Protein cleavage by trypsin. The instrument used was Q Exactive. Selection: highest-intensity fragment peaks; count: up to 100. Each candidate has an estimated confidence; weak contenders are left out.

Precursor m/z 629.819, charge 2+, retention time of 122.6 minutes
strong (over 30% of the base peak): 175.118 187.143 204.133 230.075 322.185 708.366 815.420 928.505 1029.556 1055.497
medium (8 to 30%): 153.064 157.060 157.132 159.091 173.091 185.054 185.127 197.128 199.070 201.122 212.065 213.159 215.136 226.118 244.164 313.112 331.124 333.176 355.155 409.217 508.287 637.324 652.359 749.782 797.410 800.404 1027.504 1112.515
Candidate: DNTLYALIEGK plus a sodium ion in place of a proton (+21.982 Da), site not determined, probability 90%
Annotation: [(157.132, "AL-CO internal"), (185.127, "AL internal"), (187.143, "TL-CO internal"), (197.128, "TL-H2O internal"), (204.133, "y(2)"), (212.065, "b(2)-H2O"), (215.136, "TL internal"), (230.075, "b(2)"), (313.112, "b(3)-H2O"), (331.124, "b(3)"), (355.155, "y(3)"), (652.359, "y(6)"), (797.410, "y(7)-H2O"), (815.420, "y(7)"), (928.505, "y(8)"), (1027.504, "a(9)"), (1029.556, "y(9)"), (1055.497, "b(9)"), (1112.515, "b(10)")]